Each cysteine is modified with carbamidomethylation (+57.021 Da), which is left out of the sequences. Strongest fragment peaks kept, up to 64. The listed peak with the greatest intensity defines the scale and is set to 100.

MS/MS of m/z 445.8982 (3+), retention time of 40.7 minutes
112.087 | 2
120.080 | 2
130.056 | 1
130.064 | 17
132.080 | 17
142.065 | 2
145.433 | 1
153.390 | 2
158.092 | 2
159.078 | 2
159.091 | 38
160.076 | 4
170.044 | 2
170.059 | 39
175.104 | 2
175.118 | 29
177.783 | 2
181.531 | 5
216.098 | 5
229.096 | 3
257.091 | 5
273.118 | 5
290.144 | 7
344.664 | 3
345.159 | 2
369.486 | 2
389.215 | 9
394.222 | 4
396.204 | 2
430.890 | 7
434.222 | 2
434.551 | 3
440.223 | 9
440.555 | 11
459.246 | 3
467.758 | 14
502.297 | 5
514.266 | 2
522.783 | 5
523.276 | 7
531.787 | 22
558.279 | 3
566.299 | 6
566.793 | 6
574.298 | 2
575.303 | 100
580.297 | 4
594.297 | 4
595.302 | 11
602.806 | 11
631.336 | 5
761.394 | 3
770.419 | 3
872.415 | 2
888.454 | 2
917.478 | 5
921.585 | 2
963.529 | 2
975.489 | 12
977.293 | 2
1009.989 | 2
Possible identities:
  WSQFRELVDR, probability 99%
PTMs: none
Chemical formula: C60H90N18O17
Calculated mass: 1334.6731 Da
Precursor error: -0.3 ppm
Intensity explained: 62%
Backbone bonds with an ion: 9 of 9
Residues whose order the peaks leave open: none
Peak labels:
m/z 112.087: imm. R-NH3
m/z 120.080: imm. F
m/z 158.092: y1-NH3+
m/z 159.091: imm. W
m/z 175.118: y1+
m/z 216.098: int(SQ)
m/z 273.118: y2-NH3+
m/z 290.144: y2+
m/z 344.664: b5-NH3++
m/z 389.215: y3+
m/z 394.222: y6++
m/z 440.223: p-NH3+++
m/z 440.555: p-NH3+++ 13C
m/z 459.246: y7-NH3++
m/z 467.758: y7++
m/z 502.297: y4+
m/z 522.783: y8-H2O++
m/z 523.276: y8-NH3++
m/z 531.787: y8++
m/z 566.299: y9-H2O++
m/z 566.793: y9-NH3++
m/z 575.303: y9++
m/z 631.336: y5+
m/z 770.419: y6-NH3+
m/z 917.478: y7-NH3+

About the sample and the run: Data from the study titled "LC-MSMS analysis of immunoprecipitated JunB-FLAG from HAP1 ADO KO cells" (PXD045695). Sampled organism(s): Homo sapiens. Recorded for this sample: strain: HAP1; material: cells; genotype: ADO knockout, transfected with JUNB-FLAG plasmid; health: chronic myelogenous leukemia derived cell line; treatment: non-targeting control siRNA; dose: 25 nM siRNA; medium: IMDM; extract: JUNB-FLAG immunoprecipitation (Flag-Trap), Arg-C digest. Fragmentation by HCD; spectra measured on Orbitrap Eclipse.